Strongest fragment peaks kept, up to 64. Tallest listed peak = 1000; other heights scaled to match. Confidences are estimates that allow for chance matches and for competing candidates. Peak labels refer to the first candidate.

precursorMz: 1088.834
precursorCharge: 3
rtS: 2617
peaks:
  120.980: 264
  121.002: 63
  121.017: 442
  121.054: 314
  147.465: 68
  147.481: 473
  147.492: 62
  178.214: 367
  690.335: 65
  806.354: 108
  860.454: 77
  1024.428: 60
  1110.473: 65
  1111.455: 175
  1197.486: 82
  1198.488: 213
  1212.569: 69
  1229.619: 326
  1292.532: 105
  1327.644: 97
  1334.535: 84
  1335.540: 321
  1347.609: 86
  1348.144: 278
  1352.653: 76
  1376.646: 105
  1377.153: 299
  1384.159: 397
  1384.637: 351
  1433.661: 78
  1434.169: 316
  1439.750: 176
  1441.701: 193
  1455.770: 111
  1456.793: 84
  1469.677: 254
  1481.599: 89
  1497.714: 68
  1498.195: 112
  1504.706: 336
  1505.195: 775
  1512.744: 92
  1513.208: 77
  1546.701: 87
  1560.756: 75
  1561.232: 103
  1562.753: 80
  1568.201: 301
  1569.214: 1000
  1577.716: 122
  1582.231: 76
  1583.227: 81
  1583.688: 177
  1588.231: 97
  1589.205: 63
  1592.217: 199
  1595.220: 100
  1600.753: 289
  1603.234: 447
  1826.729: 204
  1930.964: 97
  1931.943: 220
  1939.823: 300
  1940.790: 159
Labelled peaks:
1229.619: y11
1439.750: z13
1930.964: z17
1433.661: z26^2
1504.706: z28^2 +AA
1569.214: z29^2 +E
806.354: c8
1024.428: c10 +AM[Oxidation]
1111.455: c11 +S
1198.488: c12 +S
1335.540: c13 +H
1826.729: c17
1939.823: c18 +L
1568.201: c29^2
860.454: z8+1
1334.535: c13-1
1481.599: c14-1
1505.195: z28^2+i
Interpretation: [Gln->pyro-Glu]-QEAADGHPAM[Oxidation]SSHFTQDLLPEQGIQDAFPK
Match confidence: strong, 90%
Mods: cyclisation to pyroglutamate on the N-terminus and oxidation on M10; Elemental formula: C142H210N38O49S; Calculated monoisotopic mass: 3263.4830 Da; Bonds covered: 11 of 29; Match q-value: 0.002; Precursor neutral mass: 3263.480 Da

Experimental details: Mass spectrometer Orbitrap Fusion ETD, fragmentation ETD. Material: synthetic peptides.